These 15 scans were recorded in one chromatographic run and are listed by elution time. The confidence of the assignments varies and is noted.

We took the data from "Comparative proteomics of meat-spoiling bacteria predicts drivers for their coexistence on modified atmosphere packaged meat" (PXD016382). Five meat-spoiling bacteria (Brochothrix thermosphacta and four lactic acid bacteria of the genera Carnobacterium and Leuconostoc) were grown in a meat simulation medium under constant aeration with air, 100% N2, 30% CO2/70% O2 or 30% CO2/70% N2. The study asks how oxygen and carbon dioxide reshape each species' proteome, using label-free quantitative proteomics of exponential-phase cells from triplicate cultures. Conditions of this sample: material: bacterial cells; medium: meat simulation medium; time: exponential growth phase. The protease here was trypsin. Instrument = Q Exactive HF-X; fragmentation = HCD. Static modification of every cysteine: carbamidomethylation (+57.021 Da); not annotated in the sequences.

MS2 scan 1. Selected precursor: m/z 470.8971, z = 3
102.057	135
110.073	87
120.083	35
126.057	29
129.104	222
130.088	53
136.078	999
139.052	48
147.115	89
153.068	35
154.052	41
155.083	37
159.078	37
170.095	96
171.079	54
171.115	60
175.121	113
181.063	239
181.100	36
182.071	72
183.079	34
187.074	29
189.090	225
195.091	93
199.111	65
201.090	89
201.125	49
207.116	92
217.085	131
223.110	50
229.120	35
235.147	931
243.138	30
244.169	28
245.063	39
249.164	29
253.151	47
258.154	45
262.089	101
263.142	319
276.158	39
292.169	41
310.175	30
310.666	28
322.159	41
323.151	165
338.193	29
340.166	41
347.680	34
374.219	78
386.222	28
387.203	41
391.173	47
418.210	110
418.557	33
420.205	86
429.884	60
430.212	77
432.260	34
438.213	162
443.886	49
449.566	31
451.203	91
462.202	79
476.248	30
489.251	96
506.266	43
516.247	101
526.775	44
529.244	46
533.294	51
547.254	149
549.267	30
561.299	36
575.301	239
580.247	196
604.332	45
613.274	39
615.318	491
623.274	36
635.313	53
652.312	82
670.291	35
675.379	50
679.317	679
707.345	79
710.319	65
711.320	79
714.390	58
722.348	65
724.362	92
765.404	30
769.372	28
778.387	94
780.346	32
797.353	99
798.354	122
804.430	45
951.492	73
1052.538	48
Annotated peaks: y1 = 147.115; y2 = 276.158; y4 = 533.294; y5 = 604.332; y6 = 675.379; y6(2+) = 338.193; y7 = 804.430; y8 = 951.492; y8(2+) = 476.248; y9 = 1052.538; y9(2+) = 526.775; y10(2+) = 575.301; b2 = 262.089; y1-18 = 129.104; y1-17 = 130.088; b2-17 = 245.063; precursor-64(3+) = 449.566; immonium E = 102.057; immonium F = 120.083
Possible peptides:
1. NM(+15.99)PTFEAAKEEK, probability 90%

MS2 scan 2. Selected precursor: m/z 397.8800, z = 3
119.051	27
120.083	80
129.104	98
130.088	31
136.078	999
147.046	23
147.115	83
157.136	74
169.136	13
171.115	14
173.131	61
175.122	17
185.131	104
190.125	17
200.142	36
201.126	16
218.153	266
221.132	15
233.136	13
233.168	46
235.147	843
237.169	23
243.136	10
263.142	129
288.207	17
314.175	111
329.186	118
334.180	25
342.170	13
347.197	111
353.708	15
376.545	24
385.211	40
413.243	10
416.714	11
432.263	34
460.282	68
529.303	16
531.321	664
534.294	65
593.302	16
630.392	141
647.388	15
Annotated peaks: y1 = 175.122; y2 = 288.207; y7(2+) = 416.714; y3-17(2+) = 200.142; a2 = 233.136
Possible peptides:
1. M(+15.99)LVDEDGKLR, probability 50%
2. none of these, probability 50%

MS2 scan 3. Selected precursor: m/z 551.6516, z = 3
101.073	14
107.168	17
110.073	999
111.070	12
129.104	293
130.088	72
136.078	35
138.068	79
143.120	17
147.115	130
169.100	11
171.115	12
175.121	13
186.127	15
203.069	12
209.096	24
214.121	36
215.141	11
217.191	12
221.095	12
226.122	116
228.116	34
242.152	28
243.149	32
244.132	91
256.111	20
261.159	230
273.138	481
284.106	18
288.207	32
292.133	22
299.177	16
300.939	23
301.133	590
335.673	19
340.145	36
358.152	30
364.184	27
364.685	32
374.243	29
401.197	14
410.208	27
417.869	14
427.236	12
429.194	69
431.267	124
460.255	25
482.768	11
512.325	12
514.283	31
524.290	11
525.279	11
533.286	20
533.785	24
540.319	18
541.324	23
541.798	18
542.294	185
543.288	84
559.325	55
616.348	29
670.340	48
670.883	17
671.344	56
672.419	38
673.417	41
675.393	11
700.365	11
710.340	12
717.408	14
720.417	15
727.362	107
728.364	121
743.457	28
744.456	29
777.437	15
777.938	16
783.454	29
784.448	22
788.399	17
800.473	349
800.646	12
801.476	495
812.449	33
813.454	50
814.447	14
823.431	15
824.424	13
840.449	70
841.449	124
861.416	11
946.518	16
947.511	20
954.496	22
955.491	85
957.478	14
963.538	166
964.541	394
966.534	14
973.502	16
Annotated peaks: y1 = 147.115; y7 = 717.408; y13(2+) = 670.883; y14(2+) = 720.417; y15(2+) = 777.437; b2 = 214.121; y1-18 = 129.104; y1-17 = 130.088; b9-17(2+) = 460.255; a2 = 186.127; immonium H = 110.073; y15(2+)+i = 777.938
Possible peptides:
1. VNVSVHTAKPGM(+15.99)VIGK, probability 90%
Another precursor seems to contribute: HYGALQGLNK (2+, m/z 550.80): y2 = 261.159; b2 = 301.133; y3 = 374.243; b4 = 429.194; y4 = 431.267; y5 = 559.325; b6 = 670.340; b7 = 727.362; y7 = 743.457; y8 = 800.473; b8 = 840.449; b9 = 954.496; y9 = 963.538

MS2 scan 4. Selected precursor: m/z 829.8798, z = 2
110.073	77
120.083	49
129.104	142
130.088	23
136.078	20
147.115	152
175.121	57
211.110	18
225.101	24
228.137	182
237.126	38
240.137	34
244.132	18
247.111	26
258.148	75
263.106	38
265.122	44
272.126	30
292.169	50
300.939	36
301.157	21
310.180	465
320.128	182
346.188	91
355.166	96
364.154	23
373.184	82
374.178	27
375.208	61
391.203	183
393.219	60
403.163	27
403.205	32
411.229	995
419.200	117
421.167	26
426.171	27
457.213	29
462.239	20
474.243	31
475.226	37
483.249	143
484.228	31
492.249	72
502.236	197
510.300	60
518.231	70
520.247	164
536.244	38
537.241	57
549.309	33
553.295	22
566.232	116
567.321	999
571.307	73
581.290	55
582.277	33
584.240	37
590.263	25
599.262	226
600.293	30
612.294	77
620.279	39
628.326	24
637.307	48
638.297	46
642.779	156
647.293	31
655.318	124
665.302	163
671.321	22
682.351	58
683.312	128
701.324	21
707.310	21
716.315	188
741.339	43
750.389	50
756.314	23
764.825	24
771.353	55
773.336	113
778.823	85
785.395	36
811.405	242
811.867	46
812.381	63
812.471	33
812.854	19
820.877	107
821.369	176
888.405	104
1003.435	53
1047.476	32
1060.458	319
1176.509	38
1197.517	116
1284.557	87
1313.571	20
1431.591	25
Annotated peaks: y1 = 175.121; y3 = 346.188; y4 = 483.249; y5 = 612.294; y6 = 741.339; y7 = 888.405; y8 = 1003.435; y9 = 1060.458; y10 = 1197.517; y10(2+) = 599.262; y11 = 1284.557; y11(2+) = 642.779; y12(2+) = 716.315; y13(2+) = 773.336; b2 = 228.137; b3 = 375.208; b4 = 462.239; b7 = 771.353; b9 = 1047.476; b10 = 1176.509; b11 = 1313.571; y10-18(2+) = 590.263; y12-18(2+) = 707.310; y13-17(2+) = 764.825; b2-17 = 211.110; b5-18 = 581.290; b5-17 = 582.277; precursor-18(2+) = 820.877; precursor-17(2+) = 821.369; int(GDF) = 320.128; immonium H = 110.073; immonium F = 120.083
Possible peptides:
1. LNFSHGDFEEHGNR, probability 99%

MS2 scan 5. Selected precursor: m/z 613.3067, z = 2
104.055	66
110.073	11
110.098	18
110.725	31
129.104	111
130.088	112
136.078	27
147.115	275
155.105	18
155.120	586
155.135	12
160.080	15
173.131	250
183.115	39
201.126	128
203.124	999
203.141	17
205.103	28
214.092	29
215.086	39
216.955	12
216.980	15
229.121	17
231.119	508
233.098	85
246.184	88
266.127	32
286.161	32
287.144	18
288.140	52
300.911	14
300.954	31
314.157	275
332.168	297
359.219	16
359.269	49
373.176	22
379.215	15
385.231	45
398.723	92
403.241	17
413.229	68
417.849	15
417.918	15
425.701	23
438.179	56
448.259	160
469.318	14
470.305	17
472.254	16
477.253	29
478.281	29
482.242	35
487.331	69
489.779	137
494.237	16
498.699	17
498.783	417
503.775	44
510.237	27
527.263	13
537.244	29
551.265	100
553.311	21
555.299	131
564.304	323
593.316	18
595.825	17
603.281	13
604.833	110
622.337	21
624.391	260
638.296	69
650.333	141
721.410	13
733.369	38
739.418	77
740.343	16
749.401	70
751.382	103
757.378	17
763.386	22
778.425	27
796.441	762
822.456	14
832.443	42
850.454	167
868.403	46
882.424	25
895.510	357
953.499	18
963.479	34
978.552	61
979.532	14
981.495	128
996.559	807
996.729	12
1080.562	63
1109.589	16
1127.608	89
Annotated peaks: y1 = 147.115; y7 = 763.386; b2 = 229.121; y1-17 = 130.088; a2 = 201.126; immonium M = 104.055; immonium Y = 136.078
Possible peptides:
1. EVAYGNMVQSK, probability 80%
2. none of these, probability 20%

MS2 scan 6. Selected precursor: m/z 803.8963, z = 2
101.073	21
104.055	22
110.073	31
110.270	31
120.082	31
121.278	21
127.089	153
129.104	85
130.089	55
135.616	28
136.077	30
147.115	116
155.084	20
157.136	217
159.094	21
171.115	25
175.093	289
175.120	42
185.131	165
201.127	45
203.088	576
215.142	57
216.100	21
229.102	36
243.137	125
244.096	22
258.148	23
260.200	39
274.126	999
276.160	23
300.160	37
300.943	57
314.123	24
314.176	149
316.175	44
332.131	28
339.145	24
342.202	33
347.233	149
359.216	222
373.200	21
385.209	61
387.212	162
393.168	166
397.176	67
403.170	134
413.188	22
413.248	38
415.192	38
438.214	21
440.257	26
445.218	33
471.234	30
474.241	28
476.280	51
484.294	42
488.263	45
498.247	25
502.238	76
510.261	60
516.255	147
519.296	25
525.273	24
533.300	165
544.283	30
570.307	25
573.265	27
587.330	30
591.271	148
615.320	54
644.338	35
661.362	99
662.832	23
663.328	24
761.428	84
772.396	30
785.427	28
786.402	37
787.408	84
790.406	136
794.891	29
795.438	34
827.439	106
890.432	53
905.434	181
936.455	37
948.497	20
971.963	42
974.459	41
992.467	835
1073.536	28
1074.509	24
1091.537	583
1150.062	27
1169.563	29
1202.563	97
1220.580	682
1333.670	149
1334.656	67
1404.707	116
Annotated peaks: y1 = 147.115; y2 = 260.200; y3 = 347.233; y4 = 476.280; y5 = 533.300; y6 = 661.362; y7 = 790.406; y8 = 905.434; y9 = 992.467; y10 = 1091.537; y11 = 1220.580; y12 = 1333.670; y13 = 1404.707; b2 = 203.088; b3 = 274.126; b4 = 387.212; b5 = 516.255; b6 = 615.320; y1-18 = 129.104; y1-17 = 130.089; y6-17 = 644.338; y7-18 = 772.396; y9-18 = 974.459; y10-17 = 1074.509; y11-18 = 1202.563; b5-18 = 498.247; a2 = 175.093; a4 = 359.216; a5 = 488.263; a6 = 587.330; precursor-18(2+) = 794.891; int(AI-28) = 157.136; int(AI) = 185.131; int(SL) = 201.127; int(IE-28) = 215.142; int(IE) = 243.137; int(AIE) = 314.176; int(MAI) = 316.175; int(AIEV) = 413.248; int(MAIE) = 445.218; immonium Q = 101.073; immonium M = 104.055
Possible peptides:
1. AMAIEVSDEQGESLK, probability 99%

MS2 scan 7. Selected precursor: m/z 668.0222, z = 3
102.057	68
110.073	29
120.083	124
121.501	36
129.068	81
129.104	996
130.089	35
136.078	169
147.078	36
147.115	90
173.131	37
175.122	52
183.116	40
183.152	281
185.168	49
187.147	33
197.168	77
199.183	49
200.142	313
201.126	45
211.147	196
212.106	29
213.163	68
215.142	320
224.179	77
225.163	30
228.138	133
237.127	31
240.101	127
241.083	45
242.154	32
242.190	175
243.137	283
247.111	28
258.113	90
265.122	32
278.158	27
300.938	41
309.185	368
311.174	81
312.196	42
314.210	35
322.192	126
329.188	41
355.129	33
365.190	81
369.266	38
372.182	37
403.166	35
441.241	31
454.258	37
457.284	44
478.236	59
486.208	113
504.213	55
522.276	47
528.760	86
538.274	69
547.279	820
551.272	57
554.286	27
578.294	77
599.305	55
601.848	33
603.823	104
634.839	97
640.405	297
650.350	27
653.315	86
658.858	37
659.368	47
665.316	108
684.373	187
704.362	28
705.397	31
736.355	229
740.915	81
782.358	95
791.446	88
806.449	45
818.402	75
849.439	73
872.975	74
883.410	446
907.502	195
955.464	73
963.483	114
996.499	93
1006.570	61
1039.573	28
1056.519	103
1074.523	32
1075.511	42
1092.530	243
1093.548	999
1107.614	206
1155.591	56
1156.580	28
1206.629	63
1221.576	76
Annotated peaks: y1 = 175.122; y6 = 704.362; y7 = 818.402; y8 = 955.464; y8(2+) = 478.236; y9 = 1056.519; y9(2+) = 528.760; y10 = 1155.591; y10(2+) = 578.294; y11(2+) = 634.839; y12(2+) = 684.373; y13(2+) = 740.915; y14(2+) = 791.446; y15(2+) = 872.975; b2 = 258.113; b2-18 = 240.101; b2-17 = 241.083; b3-18 = 403.166; b4-18 = 504.213; a1 = 102.057; immonium H = 110.073; immonium Y = 136.078
Possible peptides:
1. EQYTIVIVTHNMQQAAR, probability 90%
Another precursor seems to contribute: IEENLANWSMK (2+, m/z 667.83): y1 = 147.115; b2 = 243.137; y2 = 278.158; y3 = 365.190; b3 = 372.182; y4 = 551.272; y5 = 665.316; y6 = 736.355; y7 = 849.439; y8 = 963.483; y9 = 1092.530; y10 = 1221.576

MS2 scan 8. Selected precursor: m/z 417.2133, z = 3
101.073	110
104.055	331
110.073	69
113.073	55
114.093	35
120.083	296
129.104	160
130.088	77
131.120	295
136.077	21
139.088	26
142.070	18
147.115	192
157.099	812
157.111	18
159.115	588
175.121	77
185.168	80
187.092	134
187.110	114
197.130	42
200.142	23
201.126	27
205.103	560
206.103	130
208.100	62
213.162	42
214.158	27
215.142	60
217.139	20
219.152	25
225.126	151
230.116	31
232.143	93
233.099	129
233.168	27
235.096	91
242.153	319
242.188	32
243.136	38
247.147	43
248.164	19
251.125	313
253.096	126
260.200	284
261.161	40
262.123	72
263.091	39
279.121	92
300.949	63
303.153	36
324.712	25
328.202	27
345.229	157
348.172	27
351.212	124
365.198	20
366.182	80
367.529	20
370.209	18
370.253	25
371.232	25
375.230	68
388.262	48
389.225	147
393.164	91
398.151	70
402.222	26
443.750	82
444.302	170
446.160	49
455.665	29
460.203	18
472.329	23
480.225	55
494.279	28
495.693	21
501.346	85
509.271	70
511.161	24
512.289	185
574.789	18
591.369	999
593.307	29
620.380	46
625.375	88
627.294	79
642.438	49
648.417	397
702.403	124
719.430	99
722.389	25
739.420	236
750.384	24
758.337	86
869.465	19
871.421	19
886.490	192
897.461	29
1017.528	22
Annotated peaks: y1 = 147.115; y2 = 260.200; y3 = 375.230; y4 = 512.289; y5 = 625.375; y6 = 739.420; y7 = 886.490; y7(2+) = 443.750; y8 = 1017.528; y8(2+) = 509.271; y9(2+) = 574.789; b2 = 233.099; y1-18 = 129.104; y1-17 = 130.088; y2-18 = 242.188; y4-18 = 494.279; y6-17 = 722.389; y7-17 = 869.465; a2 = 205.103; int(NIH) = 365.198; int(IHD) = 366.182; int(MFN) = 393.164; int(NIHD) = 480.225; immonium M = 104.055; immonium H = 110.073; immonium F = 120.083
Possible peptides:
1. TMMFNIHDLK, probability 99%

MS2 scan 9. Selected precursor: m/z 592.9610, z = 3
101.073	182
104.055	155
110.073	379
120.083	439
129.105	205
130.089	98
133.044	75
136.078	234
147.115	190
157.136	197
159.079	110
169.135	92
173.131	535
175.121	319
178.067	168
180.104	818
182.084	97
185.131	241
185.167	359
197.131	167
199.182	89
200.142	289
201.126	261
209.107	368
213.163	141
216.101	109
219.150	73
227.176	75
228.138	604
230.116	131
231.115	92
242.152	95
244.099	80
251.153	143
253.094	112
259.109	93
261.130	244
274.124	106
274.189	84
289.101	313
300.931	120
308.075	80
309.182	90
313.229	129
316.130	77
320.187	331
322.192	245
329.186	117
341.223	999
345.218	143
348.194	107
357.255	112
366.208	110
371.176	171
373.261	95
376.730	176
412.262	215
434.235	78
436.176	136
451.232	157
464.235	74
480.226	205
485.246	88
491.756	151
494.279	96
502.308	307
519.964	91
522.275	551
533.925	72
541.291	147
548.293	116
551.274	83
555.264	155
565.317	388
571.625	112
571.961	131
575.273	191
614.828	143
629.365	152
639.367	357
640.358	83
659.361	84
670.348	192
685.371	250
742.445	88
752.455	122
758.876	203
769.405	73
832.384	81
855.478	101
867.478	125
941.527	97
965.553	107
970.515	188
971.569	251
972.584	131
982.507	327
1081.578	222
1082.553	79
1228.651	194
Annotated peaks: y1 = 175.121; y2 = 274.189; y3 = 373.261; y4 = 502.308; y5 = 639.367; y5(2+) = 320.187; y6 = 752.455; y6(2+) = 376.730; y7 = 867.478; y8 = 982.507; y8(2+) = 491.756; y9 = 1081.578; y9(2+) = 541.291; y10 = 1228.651; y10(2+) = 614.828; y12(2+) = 758.876; y13(2+) = 832.384; y13(3+) = 555.264; b2 = 261.130; y11-17(2+) = 670.348; b2-64 = 197.131; precursor-64(3+) = 571.625; immonium Q = 101.073; immonium M = 104.055; immonium H = 110.073; immonium F = 120.083; immonium C(cam) = 133.044; precursor-64(3+)+i = 571.961
Possible peptides:
1. IM(+15.99)CQFVDDIHEVVR, probability 99%

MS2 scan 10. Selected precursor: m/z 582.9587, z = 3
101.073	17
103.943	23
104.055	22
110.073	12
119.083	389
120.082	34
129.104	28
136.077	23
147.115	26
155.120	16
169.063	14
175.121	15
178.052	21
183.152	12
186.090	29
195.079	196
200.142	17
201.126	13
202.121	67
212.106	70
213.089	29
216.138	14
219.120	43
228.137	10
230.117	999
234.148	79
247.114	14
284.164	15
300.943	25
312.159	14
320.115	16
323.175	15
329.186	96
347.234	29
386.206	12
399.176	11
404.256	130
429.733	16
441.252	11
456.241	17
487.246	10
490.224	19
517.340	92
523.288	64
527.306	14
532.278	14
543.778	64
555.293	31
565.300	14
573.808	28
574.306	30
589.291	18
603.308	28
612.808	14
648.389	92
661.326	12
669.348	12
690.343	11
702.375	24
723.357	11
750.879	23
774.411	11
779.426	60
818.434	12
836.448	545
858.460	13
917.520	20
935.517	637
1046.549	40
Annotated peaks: y1 = 175.121; y4 = 532.278; y5 = 661.326; y6 = 774.411; y7(2+) = 456.241; y9(2+) = 555.293; y10(2+) = 612.808; y11(2+) = 669.348; y12(2+) = 750.879; b2 = 247.114; b9(2+) = 543.778; a2 = 219.120; immonium M = 104.055; immonium H = 110.073; immonium Y = 136.077
Possible peptides:
1. M(+15.99)VYIDPTHLELEDR, probability 90%
Another precursor seems to contribute: TQVGMMLGLSK (2+, m/z 582.82): y1 = 147.115; b2 = 230.117; y2 = 234.148; b3 = 329.186; y3 = 347.234; y4 = 404.256; y5 = 517.340; y6 = 648.389; y7 = 779.426; y8 = 836.448; y9 = 935.517

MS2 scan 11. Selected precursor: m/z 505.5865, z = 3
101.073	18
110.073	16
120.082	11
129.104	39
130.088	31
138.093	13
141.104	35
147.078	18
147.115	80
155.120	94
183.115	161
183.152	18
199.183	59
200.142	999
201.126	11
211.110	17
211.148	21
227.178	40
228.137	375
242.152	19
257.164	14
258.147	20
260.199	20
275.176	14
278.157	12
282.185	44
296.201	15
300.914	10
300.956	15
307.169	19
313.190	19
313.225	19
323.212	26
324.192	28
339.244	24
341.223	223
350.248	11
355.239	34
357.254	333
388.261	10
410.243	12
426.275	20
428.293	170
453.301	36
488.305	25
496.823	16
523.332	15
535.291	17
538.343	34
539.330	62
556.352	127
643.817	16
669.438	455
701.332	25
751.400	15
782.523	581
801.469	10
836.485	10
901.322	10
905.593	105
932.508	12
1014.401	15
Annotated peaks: y1 = 147.115; y2 = 275.176; y2(2+) = 138.093; y3 = 388.261; y6 = 801.469; y7 = 932.508; y8(2+) = 535.291; y10(2+) = 643.817; y11(2+) = 701.332; b8 = 1014.401; y1-18 = 129.104; y1-17 = 130.088; y2-18 = 257.164; b2-18 = 211.110; a2 = 201.126; a3 = 258.147; immonium Q = 101.073; immonium H = 110.073
Possible peptides:
1. LDGCHMWNLLQK, probability 90%
Another precursor seems to contribute: NLLLQAPLK (2+, m/z 505.33): b2 = 228.137; y2 = 260.199; b3 = 341.223; y3 = 357.254; y4 = 428.293; y5 = 556.352; y6 = 669.438; y7 = 782.523

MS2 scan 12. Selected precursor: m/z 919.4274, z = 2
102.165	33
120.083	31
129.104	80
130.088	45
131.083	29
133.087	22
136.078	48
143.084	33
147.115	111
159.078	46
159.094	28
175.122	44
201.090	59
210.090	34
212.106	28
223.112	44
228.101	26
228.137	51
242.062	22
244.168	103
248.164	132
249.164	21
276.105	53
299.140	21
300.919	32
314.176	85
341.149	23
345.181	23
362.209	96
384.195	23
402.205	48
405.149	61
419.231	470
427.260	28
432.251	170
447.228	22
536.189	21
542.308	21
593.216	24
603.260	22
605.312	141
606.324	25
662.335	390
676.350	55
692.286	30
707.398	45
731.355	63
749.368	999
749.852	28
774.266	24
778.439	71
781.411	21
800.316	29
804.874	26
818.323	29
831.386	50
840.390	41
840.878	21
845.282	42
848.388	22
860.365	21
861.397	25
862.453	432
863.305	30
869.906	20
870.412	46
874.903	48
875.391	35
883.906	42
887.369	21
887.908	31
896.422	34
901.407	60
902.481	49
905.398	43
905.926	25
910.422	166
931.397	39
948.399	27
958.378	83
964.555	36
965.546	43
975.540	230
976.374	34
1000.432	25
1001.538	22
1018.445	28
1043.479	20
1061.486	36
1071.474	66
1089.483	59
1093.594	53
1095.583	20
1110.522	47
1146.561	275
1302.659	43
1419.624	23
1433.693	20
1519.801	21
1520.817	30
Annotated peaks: y1 = 175.122; y10 = 1146.561; y12 = 1302.659; y13 = 1433.693; b2 = 276.105; b3 = 405.149; b4 = 536.189; b5 = 593.216; b6 = 692.286; b2-64 = 212.106; b3-64 = 341.149; precursor-18(2+) = 910.422
Possible peptides:
1. M(+15.99)QEMGVPMEIGEDSIR, probability 90%

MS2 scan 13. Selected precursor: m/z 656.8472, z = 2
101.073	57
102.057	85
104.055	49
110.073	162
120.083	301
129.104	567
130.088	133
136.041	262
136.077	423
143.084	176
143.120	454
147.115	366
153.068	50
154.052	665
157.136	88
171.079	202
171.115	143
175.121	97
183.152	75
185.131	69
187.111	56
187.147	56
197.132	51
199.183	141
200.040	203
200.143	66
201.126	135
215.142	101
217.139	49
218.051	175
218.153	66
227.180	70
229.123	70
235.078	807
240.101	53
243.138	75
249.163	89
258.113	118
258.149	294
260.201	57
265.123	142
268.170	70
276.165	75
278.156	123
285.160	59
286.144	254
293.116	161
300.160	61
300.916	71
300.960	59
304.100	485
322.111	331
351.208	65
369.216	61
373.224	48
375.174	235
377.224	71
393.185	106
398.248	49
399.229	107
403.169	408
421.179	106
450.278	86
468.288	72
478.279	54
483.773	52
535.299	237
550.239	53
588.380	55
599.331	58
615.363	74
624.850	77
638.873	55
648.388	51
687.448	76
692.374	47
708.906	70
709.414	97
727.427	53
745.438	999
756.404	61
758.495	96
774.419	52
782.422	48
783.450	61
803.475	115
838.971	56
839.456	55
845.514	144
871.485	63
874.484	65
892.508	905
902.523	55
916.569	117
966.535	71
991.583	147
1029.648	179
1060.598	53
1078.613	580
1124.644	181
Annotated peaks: y1 = 147.115; y2 = 278.156; y3 = 377.224; y4 = 478.279; y5 = 535.299; y6 = 648.388; y7 = 745.438; y7(2+) = 373.224; y8 = 892.508; y9 = 991.583; y10 = 1078.613; b2 = 235.078; b3 = 322.111; b4 = 421.179; y1-18 = 129.104; y1-17 = 130.088; y7-18 = 727.427; y8-18 = 874.484; y10-18 = 1060.598; b2-64 = 171.079; b3-64 = 258.113; b3-18 = 304.100; b4-18 = 403.169; b5-18 = 550.239; a4 = 393.185; int(IG-28) = 143.120; int(IG) = 171.115; int(SV) = 187.111; int(TV) = 201.126; int(GTV) = 258.149; int(PIG) = 268.170; int(PIGT) = 369.216; int(PIGTV) = 468.288; int(PIGTVM) = 599.331; immonium M = 104.055; immonium F = 120.083
Possible peptides:
1. SM(+15.99)SVFPIGTVMK, probability 99%

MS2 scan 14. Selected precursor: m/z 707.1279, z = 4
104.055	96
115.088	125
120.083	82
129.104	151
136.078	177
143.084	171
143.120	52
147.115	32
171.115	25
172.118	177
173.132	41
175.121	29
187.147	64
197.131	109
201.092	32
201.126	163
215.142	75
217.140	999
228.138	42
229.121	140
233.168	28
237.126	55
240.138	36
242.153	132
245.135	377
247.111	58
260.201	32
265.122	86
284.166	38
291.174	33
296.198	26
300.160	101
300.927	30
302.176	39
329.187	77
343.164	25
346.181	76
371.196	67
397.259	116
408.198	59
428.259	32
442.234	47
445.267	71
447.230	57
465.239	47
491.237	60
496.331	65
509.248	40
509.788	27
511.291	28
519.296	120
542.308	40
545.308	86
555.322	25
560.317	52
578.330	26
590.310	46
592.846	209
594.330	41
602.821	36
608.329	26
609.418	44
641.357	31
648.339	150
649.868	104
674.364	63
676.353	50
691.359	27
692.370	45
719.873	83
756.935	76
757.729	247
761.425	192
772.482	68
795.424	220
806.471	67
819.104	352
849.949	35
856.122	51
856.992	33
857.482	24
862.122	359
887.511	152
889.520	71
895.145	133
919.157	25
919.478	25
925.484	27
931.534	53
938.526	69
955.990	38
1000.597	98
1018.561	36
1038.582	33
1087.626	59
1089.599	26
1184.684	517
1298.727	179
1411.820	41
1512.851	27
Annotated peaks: y1 = 175.121; y5 = 519.296; y6 = 648.339; y7 = 761.425; y8 = 889.520; y8(2+) = 445.267; y9 = 1018.561; y9(2+) = 509.788; y10 = 1089.599; y10(2+) = 545.308; y11(2+) = 602.821; y12(2+) = 676.353; y13(2+) = 719.873; y15(2+) = 849.949; y17(2+) = 955.990; y20(3+) = 757.729; y21(3+) = 795.424; y22(3+) = 819.104; y23(3+) = 862.122; y24(3+) = 895.145; b2 = 143.084; b3 = 242.153; b4 = 371.196; b5 = 442.234; b6 = 555.322; a2 = 115.088; int(AVE) = 300.160; int(AEK) = 329.187; int(KLEG) = 428.259; immonium F = 120.083
Possible peptides:
1. AAVEALFGRPDFISFDAEKLEGSLSR, probability 99%

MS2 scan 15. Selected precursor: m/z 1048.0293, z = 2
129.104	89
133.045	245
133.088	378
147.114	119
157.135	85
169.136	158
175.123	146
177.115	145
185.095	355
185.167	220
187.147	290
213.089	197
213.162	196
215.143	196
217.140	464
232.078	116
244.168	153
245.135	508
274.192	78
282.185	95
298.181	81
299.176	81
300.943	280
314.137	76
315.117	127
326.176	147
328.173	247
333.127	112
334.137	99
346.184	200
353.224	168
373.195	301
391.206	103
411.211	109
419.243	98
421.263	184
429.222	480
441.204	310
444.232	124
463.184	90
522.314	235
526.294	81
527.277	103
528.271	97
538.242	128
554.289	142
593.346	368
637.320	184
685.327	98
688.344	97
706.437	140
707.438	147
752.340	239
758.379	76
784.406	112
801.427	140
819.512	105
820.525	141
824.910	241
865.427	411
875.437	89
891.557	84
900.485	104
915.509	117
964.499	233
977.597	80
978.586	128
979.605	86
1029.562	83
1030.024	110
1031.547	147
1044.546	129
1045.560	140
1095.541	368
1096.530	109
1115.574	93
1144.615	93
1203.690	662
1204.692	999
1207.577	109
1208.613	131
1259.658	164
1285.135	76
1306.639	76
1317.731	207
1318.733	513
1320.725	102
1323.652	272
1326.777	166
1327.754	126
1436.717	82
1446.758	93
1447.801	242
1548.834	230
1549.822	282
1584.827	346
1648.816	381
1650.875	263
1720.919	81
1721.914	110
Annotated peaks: y1 = 147.114; y2 = 244.168; y3 = 391.206; y4 = 538.242; y5 = 637.320; y6 = 752.340; y7 = 865.427; y8 = 964.499; y9 = 1095.541; y10 = 1208.613; y11 = 1323.652; y12 = 1436.717; y14 = 1648.816; y14(2+) = 824.910; y15(2+) = 875.437; b2 = 245.135; b3 = 346.184; y1-18 = 129.104; y6-64 = 688.344; y7-64 = 801.427; y11-64 = 1259.658; y11-17 = 1306.639; y14-64 = 1584.827; b3-18 = 328.173; b4-18 = 429.222; a2 = 217.140; int(TPD) = 314.137; int(PDI) = 326.176; int(PDID) = 441.204; int(PDIDL) = 554.289; int(PDIDLM) = 685.327
Possible peptides:
1. IMTTPDIDLMVLDVM(+15.99)M(+15.99)PK, probability 99%
Another precursor seems to contribute: IVCATTENPESALLATFVR (2+, m/z 1046.55): y1 = 175.123; b2 = 213.162; y2 = 274.192; b3 = 373.195; y3 = 421.263; b4 = 444.232; y5 = 593.346; y6 = 706.437; y11 = 1203.690; y12 = 1317.731